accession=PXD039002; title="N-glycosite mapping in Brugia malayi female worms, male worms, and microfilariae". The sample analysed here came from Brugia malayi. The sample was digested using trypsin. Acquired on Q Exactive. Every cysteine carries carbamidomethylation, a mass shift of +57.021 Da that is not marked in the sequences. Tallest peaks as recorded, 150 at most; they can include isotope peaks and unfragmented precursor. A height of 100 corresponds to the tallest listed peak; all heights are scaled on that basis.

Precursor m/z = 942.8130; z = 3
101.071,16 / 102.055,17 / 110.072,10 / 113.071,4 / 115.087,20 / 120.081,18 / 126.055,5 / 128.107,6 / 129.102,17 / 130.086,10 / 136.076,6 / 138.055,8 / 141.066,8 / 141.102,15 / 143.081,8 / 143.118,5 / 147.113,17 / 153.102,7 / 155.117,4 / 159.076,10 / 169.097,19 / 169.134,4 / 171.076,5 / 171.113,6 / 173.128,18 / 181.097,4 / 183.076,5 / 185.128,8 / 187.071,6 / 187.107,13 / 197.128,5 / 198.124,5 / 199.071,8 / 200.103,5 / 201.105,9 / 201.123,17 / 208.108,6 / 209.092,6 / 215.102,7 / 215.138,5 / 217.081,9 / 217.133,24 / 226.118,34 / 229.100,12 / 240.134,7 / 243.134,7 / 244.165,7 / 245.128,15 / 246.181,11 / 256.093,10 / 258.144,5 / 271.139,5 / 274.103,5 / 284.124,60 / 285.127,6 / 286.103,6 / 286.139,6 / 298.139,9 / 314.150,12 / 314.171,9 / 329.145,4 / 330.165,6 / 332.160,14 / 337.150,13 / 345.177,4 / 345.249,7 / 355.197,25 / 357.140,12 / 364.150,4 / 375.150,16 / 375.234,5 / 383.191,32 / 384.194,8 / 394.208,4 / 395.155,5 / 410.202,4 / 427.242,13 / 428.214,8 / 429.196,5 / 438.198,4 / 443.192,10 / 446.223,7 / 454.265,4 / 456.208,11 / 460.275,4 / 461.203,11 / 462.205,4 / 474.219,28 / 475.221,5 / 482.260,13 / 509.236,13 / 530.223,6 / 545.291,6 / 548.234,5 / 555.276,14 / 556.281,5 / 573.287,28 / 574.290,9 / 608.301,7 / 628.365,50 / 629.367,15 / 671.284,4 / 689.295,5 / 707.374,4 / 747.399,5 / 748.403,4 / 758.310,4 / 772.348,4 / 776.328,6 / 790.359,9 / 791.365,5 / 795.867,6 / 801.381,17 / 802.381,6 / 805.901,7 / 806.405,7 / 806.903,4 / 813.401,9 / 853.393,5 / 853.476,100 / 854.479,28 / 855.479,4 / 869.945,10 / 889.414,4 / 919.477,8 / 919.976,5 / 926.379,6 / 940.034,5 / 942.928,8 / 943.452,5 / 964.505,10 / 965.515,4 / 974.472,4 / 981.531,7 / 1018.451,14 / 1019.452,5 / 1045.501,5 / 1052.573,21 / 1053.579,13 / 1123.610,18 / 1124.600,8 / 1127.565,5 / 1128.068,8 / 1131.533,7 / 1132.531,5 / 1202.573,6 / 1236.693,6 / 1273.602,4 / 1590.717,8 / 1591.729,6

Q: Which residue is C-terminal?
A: K = lysine.

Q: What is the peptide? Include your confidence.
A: VTGTDVPMPFSESLEIAAQPQPADVVK
How sure: 0.99

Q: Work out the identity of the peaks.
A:
101.071	Q immonium
102.055	E immonium
120.081	F immonium
129.102	y1-H2O+
130.086	y1-NH3+
147.113	y1+
173.128	y3++
201.123	b2+
240.134	b3-H2O+
246.181	y2+
256.093	GTD-H2O internal
258.144	b3+
271.139	AAQ internal
274.103	GTD internal
284.124	PAD internal
285.127	PAD internal 13C
286.139	ADV internal
314.150	PFS-H2O internal
314.171	EIA internal
330.165	ESL internal
332.160	PFS internal
345.249	y3+
364.150	FSE internal
375.150	TGTD internal
383.191	PADV internal
384.194	PADV internal 13C
394.208	PQPA internal
427.242	y8++
443.192	DVPM internal
446.223	a5+
456.208	b5-H2O+
460.275	y4+
461.203	PFSE internal
462.205	PFSE internal 13C
474.219	b5+
475.221	b5+ 13C
482.260	PADVV internal
509.236	PQPAD internal
545.291	a6+
548.234	PFSES internal
555.276	b6-H2O+
556.281	b6-H2O+ 13C
573.287	b6+
574.290	b6+ 13C
608.301	PQPADV internal
628.365	y6+
629.367	y6+ 13C
689.295	PMPFSE internal
801.381	b8+
802.381	b8+ 13C
853.476	y8+
854.479	y8+ 13C
855.479	y8+ 13C2
964.505	y9-NH3+
965.515	y9-NH3+ 13C
981.531	y9+
1045.501	b10+
1052.573	y10+
1053.579	y10+ 13C
1123.610	y11+
1127.565	y21++
1128.068	y21++ 13C
1236.693	y12+

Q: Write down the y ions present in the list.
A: y1, y2, y3, y4, y6, y8, y9, y10, y11, y12 and y21.

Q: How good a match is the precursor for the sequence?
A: Since the calculated m/z is 942.8125, the error works out to +0.5 ppm.